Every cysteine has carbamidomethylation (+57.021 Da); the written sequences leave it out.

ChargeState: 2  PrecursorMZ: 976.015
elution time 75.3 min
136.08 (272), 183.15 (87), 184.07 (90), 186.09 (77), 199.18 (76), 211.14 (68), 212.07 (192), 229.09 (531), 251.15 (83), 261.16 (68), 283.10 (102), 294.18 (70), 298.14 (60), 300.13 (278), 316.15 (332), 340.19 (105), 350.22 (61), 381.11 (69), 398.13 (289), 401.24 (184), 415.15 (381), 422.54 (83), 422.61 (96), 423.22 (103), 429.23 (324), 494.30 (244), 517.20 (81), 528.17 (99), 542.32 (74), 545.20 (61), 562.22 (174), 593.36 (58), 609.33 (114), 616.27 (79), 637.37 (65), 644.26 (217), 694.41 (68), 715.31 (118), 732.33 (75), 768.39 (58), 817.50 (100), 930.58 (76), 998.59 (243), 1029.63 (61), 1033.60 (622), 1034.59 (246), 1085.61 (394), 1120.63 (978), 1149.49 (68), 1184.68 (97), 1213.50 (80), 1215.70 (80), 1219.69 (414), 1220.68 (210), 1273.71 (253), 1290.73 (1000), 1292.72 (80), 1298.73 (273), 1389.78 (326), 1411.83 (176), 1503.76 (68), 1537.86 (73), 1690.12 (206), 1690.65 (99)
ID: NNADFVAVSPLETVSFLK 99%
Theoretical neutral mass: 1950.0098 Da | Explained intensity: 58% | Precursor neutral mass: 1950.015 Da
Labelled peaks:
| m/z | ion |
|---|---|
| 183.15 | PL-CO internal |
| 186.09 | NA internal |
| 211.14 | PL internal |
| 212.07 | b2-NH3 |
| 229.09 | b2 |
| 261.16 | FL internal |
| 283.10 | b3-NH3 |
| 300.13 | b3 |
| 340.19 | PLE internal |
| 398.13 | b4-NH3 |
| 415.15 | b4 |
| 494.30 | y4 |
| 545.20 | b5-NH3 |
| 562.22 | b5 |
| 593.36 | y5 |
| 637.37 | y12-NH3++ |
| 644.26 | b6-NH3 |
| 694.41 | y6 |
| 715.31 | b7-NH3 |
| 732.33 | b7 |
| 1033.60 | y9 |
| 1120.63 | y10 |
| 1219.69 | y11 |
| 1273.71 | y12-NH3 |
| 1290.73 | y12 |
| 1389.78 | y13 |

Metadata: Sample: Drosophila melanogaster. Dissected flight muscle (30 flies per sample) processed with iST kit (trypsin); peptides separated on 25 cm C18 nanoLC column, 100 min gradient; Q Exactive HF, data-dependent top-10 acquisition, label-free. Conditions of this sample: material: flight muscle. Proteins were cut into peptides with trypsin. Which instrument and fragmentation? Q Exactive HF and HCD.